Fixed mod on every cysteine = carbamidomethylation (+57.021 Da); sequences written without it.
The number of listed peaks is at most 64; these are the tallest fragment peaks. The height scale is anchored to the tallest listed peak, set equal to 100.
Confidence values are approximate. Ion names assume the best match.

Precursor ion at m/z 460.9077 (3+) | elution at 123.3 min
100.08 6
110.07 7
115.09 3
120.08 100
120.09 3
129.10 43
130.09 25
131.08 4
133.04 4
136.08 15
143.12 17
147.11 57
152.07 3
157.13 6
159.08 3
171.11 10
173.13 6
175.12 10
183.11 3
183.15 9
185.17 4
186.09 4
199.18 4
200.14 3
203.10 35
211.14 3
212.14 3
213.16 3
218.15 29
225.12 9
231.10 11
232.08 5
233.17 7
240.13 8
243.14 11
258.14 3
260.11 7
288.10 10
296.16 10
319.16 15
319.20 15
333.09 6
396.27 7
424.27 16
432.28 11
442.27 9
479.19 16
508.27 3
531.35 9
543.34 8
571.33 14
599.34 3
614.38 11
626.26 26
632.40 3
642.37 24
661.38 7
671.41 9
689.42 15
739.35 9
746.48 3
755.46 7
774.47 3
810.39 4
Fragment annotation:
147.11	y1
319.16	y3
479.19	y4
626.26	y5
739.35	y6
424.27	b4
571.33	b5
642.37	b6
129.10	y1-H2O
130.09	y1-NH3
396.27	a4
183.15	int(PI-CO)
211.14	int(PI)
333.09	int(CGD)
120.08	immonium F
133.04	immonium C(cam)
Candidates, best first:
#1 GRPIFALFCGDK - 0.99
Modifications: only the fixed ones
Precursor mass error: -0.5 ppm
Explained intensity: 49%
Cleavages seen: 7 of 11
From protein: Thioredoxin domain-containing protein 17 (B5G017)
Residues: 23-34

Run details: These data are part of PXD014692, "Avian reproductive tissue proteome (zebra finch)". The biological material was derived from Taeniopygia guttata. Gonads dounced in RIPA buffer, 150 µg protein run on NuPAGE gel, 4 molecular-weight fractions per sample, in-gel trypsin digestion, StageTip desalting; EASY-nLC 1200 C18 215-min gradient, Q Exactive HF Top20 DDA, MaxQuant LFQ. Digestion of the proteins employed trypsin. Frag. method: HCD.